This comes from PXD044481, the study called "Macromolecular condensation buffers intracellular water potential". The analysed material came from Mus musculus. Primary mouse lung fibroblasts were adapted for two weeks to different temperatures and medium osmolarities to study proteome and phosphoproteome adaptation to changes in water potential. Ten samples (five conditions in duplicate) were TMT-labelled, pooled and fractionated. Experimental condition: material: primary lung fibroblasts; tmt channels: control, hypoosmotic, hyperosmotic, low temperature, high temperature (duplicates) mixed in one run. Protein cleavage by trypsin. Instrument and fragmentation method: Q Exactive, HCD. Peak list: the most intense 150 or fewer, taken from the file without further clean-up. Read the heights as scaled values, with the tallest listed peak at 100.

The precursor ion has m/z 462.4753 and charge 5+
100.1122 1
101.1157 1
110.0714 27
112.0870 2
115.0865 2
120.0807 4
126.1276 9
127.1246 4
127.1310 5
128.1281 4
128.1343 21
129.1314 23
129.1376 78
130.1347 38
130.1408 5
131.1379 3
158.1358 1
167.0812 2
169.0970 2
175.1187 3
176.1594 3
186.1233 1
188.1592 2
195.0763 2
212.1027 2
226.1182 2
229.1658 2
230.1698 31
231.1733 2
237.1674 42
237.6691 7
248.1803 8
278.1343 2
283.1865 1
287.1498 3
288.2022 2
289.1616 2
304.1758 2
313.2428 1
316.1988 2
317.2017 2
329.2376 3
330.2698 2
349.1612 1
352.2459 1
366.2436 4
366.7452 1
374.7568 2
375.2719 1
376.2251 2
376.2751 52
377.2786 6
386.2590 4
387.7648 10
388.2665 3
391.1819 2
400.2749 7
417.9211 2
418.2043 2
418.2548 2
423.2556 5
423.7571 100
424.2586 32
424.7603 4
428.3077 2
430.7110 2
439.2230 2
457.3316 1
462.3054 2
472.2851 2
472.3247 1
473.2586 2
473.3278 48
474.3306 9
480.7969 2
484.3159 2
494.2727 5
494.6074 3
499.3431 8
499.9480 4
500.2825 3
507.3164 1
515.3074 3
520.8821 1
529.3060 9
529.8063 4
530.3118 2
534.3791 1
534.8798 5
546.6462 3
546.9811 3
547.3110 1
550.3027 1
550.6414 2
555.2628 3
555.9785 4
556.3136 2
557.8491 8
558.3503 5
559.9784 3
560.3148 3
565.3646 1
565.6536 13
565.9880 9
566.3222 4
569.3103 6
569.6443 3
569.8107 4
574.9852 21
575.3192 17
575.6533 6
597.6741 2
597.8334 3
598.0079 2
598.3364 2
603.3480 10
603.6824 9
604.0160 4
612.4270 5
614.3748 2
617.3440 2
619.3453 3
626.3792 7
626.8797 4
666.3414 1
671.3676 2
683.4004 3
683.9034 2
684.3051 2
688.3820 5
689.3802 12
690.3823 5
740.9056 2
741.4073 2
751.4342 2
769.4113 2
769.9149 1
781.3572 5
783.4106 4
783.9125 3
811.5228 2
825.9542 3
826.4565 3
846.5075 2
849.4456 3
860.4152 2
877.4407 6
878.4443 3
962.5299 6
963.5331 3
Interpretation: (tmt)-SGK(tmt)DPNHFRPAGLPK(tmt) [secure, 99%]
Mods: a TMT 6/10/11-plex tag on the N-terminus, a TMT 6/10/11-plex tag on K3 and a TMT 6/10/11-plex tag on K15 | Theoretical neutral mass: 2307.3420 Da | Error: -0.8 ppm | Matched intensity: 70% | Cleavages seen: 11 of 14 | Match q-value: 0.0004 | Order not fixed by the main ion series: S1-K3, P10-A11
Peak labels:
immonium H 110.07
immonium R-NH3 112.09
immonium F 120.08
reporter ion 126.13
reporter ion 127.12
reporter ion 127.13
reporter ion 128.13
reporter ion 128.13
reporter ion 129.13
reporter ion 129.14
reporter ion 130.13
reporter ion 130.14
reporter ion 131.14
int. PA 169.10
int. PN 212.10
int. PAG 226.12
cleaved tag 230.17
cleaved tag isotope 231.17
y2++ 237.17
y2++ isotope 237.67
int. FR 304.18
int. PNH 349.16
b3++ 366.24
b3++ isotope 366.75
y1 376.28
y1 isotope 377.28
y9+++ 417.92
y9+++ isotope 418.25
b4++ 423.76
b4++ isotope 424.26
b4++ 2nd isotope 424.76
b5++ 472.29
y2 473.33
y2 isotope 474.33
y7++ 484.32
b9+++ 499.95
b9+++ isotope 500.28
b6++ 529.31
b6++ isotope 529.81
int. GK(tmt)D 530.31
b11+++ 555.98
b11+++ isotope 556.31
y8++ 557.85
y8++ isotope 558.35
b12+++ 574.99
b12+++ isotope 575.32
b12+++ 2nd isotope 575.65
b7++ 597.83
b7++ isotope 598.34
y9++ 626.38
y9++ isotope 626.88
b8++ 671.37
y10++ 683.40
y10++ isotope 683.90
b9-NH3++ 740.91
b9-NH3++ isotope 741.41
y6 811.52
b4 846.51
Looks chimeric with: (tmt)-VAVLVK(tmt)PEHENR, charge 4, m/z 463.03; its peaks: y1 175.12, y2 289.16, b2 400.27, y3 418.20, b3 499.34, y4 555.26, b4 612.43, y5 684.31, y6 781.36